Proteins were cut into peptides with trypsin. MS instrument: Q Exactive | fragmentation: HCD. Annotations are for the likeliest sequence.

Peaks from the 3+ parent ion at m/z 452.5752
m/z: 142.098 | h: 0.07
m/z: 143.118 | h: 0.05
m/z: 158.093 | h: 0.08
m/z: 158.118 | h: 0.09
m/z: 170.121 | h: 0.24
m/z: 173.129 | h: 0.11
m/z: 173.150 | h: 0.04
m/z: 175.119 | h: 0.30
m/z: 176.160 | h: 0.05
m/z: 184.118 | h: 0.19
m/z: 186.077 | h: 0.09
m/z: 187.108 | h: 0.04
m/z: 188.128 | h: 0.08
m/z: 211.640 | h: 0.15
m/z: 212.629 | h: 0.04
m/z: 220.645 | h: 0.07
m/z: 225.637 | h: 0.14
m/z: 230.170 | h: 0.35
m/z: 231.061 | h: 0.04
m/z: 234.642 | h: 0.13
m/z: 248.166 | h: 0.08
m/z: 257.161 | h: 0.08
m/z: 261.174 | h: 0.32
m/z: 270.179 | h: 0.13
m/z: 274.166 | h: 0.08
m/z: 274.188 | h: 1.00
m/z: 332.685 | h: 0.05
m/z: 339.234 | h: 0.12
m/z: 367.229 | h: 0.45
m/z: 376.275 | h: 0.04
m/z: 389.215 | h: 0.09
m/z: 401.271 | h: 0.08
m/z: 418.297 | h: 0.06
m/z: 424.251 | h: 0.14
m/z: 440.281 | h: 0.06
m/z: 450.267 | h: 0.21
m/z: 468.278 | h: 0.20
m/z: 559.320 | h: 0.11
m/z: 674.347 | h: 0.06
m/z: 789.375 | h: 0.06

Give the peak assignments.
y1 = 175.119, y2 = 274.188, y3 = 389.215, y5 = 559.320, y6 = 674.347, y7 = 789.375, b1 = 367.229, b1 2+ = 184.118, b2 = 468.278, b2 2+ = 234.642, y1-NH3 = 158.093, y2-NH3 = 257.161, b2-H2O = 450.267, b2-H2O 2+ = 225.637, b4-H2O 2+ = 332.685, a1 = 339.234, a2 = 440.281, DD internal = 231.061, cleaved tag = 230.170

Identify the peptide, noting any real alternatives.
(tmt)-HTVDDGLDVR
Est. probability: 0.99

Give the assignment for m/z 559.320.
The m/z 559.320 peak is y5, meaning the last 5 residues (GLDVR), charge 1+.